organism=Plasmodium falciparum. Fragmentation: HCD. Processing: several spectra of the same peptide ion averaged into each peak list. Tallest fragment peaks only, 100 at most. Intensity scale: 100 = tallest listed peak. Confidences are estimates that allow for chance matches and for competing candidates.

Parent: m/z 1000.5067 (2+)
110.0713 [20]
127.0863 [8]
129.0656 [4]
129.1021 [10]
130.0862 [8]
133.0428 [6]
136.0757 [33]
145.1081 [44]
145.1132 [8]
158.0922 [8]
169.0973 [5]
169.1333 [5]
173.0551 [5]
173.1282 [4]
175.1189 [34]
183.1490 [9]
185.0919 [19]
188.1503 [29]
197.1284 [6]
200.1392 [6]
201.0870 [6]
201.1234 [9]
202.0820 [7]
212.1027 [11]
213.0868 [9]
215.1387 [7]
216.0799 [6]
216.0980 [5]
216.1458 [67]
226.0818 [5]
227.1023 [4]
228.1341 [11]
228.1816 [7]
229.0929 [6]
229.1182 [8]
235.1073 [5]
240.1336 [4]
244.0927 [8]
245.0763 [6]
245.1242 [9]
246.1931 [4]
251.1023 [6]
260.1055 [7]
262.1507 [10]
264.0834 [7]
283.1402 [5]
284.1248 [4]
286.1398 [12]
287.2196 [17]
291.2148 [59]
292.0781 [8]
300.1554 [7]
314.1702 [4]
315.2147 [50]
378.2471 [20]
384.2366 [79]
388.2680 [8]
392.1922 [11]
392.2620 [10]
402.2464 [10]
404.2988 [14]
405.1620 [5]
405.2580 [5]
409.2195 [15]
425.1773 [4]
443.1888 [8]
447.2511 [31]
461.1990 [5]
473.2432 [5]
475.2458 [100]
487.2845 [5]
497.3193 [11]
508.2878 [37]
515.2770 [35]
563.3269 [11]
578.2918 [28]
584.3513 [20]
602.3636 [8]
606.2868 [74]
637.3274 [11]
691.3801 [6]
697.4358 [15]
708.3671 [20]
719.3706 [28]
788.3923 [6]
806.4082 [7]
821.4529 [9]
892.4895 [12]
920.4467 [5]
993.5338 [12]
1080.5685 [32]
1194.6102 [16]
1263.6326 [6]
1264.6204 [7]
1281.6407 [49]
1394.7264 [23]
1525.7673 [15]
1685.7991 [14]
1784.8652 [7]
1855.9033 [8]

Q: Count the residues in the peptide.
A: 17 amino acid residues.

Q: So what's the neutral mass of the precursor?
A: Mass (neutral) 1998.999 Da, computed as (m/z − 1.00728) × 2.

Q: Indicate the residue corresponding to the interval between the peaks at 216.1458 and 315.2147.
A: gap=99.0689; residue=valine (V); residue mass=99.0684

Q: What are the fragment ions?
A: [(175.1189, "y1 +R"), (262.1507, "y2 +S"), (409.2195, "y3 +F"), (508.2878, "y4 +V"), (637.3274, "y5 +E"), (708.3671, "y6 +A"), (821.4529, "y7 +I"), (892.4895, "y8 +A"), (993.5338, "y9 +T"), (1080.5685, "y10 +S"), (1194.6102, "y11 +N"), (1281.6407, "y12 +S"), (1394.7264, "y13 +I"), (1525.7673, "y14 +M"), (1685.7991, "y15 +C[Carbamidomethyl]"), (1784.8652, "y16 +V"), (216.1458, "b1 +[iTRAQ4plex]-A"), (315.2147, "b2 +V"), (475.2458, "b3 +C[Carbamidomethyl]"), (606.2868, "b4 +M"), (719.3706, "b5 +I"), (806.4082, "b6 +S"), (920.4467, "b7 +N"), (158.0922, "y1-NH3"), (245.1242, "y2-NH3"), (392.1922, "y3-NH3"), (1263.6326, "y12-H2O"), (1264.6204, "y12-NH3"), (788.3923, "b6-H2O"), (188.1503, "a1"), (287.2196, "a2"), (447.2511, "a3"), (578.2918, "a4"), (691.3801, "a5"), (173.1282, "int IS-CO"), (201.0870, "int AE"), (201.1234, "int IS"), (202.0820, "int SN"), (229.1182, "int EV"), (235.1073, "int FS"), (260.1055, "int VC[Carbamidomethyl]"), (264.0834, "int C[Carbamidomethyl]M-CO"), (292.0781, "int C[Carbamidomethyl]M"), (300.1554, "int AEV"), (314.1702, "int IAE"), (405.1620, "int C[Carbamidomethyl]MI"), (133.0428, "immonium C(cam)"), (145.1081, "cleaved tag")]

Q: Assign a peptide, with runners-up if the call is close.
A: [iTRAQ4plex]-AVC[Carbamidomethyl]MISNSTAIAEVFSR 99%

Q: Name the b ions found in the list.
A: b1, b2, b3, b4, b5, b6 and b7.

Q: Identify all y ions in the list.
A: y1, y2, y3, y4, y5, y6, y7, y8, y9, y10, y11, y12, y13, y14, y15 and y16.

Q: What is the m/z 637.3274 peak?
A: The peak at m/z 637.3274 belongs to y5, i.e. the last 5 residues (EVFSR), charge 1+.